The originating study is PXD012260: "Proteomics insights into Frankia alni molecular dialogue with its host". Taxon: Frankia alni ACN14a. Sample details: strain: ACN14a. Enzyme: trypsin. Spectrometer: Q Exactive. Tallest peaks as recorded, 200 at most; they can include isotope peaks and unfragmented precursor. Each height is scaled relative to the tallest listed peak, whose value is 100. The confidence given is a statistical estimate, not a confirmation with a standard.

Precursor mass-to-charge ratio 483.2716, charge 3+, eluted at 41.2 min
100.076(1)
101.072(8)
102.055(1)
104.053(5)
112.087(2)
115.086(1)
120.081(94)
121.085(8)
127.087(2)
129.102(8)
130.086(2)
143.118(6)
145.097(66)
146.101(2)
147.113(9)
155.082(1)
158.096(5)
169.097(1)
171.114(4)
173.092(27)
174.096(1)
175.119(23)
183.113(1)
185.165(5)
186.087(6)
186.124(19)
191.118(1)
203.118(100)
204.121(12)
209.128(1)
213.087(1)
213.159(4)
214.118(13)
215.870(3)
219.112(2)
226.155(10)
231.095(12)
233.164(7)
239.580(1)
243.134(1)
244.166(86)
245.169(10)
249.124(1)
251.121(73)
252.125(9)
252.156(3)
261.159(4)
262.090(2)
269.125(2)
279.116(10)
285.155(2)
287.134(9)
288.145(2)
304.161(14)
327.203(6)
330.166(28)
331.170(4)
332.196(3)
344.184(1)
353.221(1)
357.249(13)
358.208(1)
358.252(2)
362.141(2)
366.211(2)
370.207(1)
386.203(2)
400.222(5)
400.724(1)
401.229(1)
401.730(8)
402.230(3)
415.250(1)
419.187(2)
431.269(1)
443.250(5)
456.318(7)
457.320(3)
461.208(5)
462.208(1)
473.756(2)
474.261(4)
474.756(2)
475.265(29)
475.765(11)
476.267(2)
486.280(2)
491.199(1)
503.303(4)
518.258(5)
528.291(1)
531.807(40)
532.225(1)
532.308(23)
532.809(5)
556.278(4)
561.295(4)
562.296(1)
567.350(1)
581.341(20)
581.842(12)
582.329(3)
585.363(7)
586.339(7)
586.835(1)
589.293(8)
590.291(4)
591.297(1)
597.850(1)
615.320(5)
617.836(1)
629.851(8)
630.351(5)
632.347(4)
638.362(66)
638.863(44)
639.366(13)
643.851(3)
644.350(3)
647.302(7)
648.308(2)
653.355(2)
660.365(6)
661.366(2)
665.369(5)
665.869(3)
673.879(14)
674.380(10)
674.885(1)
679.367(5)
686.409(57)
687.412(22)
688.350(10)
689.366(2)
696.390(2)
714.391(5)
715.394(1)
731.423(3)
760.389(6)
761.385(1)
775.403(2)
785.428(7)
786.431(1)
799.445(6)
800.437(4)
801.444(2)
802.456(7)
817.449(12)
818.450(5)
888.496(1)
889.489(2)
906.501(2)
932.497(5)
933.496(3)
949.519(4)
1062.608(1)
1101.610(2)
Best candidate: TANVLFAVEATRR
Estimated confidence: 0.99
Chemical formula: C63H106N20O19
Calculated monoisotopic mass: 1446.7943 Da
Error: -0.9 ppm
Backbone bonds with an ion: 10 of 12
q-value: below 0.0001
Species: Frankia alni
Fragment ions: 102.055 (imm(E)), 112.087 (imm(R-NH3)), 120.081 (imm(F)), 121.085 (imm(F) iso1), 143.118 (internal AV-CO), 145.097 (a2), 146.101 (a2 iso1), 155.082 (b2-H2O), 171.114 (internal AV), 173.092 (b2), 174.096 (b2 iso1), 175.119 (y1), 185.165 (internal VL-CO), 186.087 (internal AN), 186.124 (internal NV-CO), 191.118 (internal FA-CO), 213.159 (internal VL), 214.118 (internal NV), 219.112 (internal FA), 233.164 (internal LF-CO), 252.156 (y4(2+)), 261.159 (internal LF), 269.125 (b3-H2O), 285.155 (internal ANV), 287.134 (b3), 327.203 (internal NVL), 332.196 (internal LFA), 358.208 (a4), 366.211 (y6(2+)), 386.203 (b4), 401.730 (y7(2+)), 402.230 (y7(2+) iso1), 475.265 (y8(2+)), 475.765 (y8(2+) iso1), 476.267 (y8(2+) iso2), 486.280 (y4-NH3), 503.303 (y4), 531.807 (y9(2+)), 532.308 (y9(2+) iso1), 532.809 (y9(2+) iso2), 581.341 (y10(2+)), 581.842 (y10(2+) iso1), 615.320 (y5-NH3), 629.851 (y11-NH3(2+)), 630.351 (y11-NH3(2+) iso1), 632.347 (y5), 638.362 (y11(2+)), 638.863 (y11(2+) iso1), 639.366 (y11(2+) iso2), 665.369 (y12-NH3(2+)), 665.869 (y12-NH3(2+) iso1), 673.879 (y12(2+)), 674.380 (y12(2+) iso1), 674.885 (y12(2+) iso2), 714.391 (y6-NH3), 715.394 (y6-NH3 iso1), 731.423 (y6), 785.428 (y7-NH3), 786.431 (y7-NH3 iso1), 802.456 (y7), 932.497 (y8-NH3), 933.496 (y8-NH3 iso1), 949.519 (y8), 1062.608 (y9)
Likely interfering peptide: FMTEVLPK (2+), giving 147.113 (y1), 244.166 (y2), 279.116 (b2), 357.249 (y3), 456.318 (y4), 585.363 (y5), 686.409 (y6), 817.449 (y7)